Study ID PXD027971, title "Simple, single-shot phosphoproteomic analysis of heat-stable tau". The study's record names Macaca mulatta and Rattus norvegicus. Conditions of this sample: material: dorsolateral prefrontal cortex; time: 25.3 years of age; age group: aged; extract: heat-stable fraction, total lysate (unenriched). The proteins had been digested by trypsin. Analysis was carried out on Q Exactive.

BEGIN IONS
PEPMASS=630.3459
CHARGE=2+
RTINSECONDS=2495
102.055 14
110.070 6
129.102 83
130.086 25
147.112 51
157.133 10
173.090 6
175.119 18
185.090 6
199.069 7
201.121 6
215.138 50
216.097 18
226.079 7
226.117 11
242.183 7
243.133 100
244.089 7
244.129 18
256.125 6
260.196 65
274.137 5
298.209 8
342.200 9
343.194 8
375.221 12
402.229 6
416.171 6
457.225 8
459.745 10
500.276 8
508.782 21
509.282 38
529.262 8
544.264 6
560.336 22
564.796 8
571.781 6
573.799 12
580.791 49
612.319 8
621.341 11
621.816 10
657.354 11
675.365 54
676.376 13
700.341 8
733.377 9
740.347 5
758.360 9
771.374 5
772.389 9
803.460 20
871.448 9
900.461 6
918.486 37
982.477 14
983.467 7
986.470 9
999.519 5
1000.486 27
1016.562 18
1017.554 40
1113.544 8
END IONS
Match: IEVDKN(+0.98)GKDIK
Probability: 50%
Also possible: IEVDKN(+0.98)GKDLK - 50%
Peak labels (best match):
147.11 y1
260.20 y2
375.22 y3
560.34 y5
675.37 y6
803.46 y7
402.23 y7++
918.49 y8
459.75 y8++
1017.55 y9
509.28 y9++
573.80 y10++
243.13 b2
342.20 b3
457.23 b4
700.34 b6
1000.49 b9
129.10 y1-H2O
130.09 y1-NH3
242.18 y2-H2O
657.35 y6-H2O
900.46 y8-H2O
500.28 y9-H2O++
564.80 y10-H2O++
740.35 b7-NH3
982.48 b9-H2O
983.47 b9-NH3
215.14 a2
621.34 parent-H2O++
244.13 internal DK
343.19 internal VDK
102.06 imm E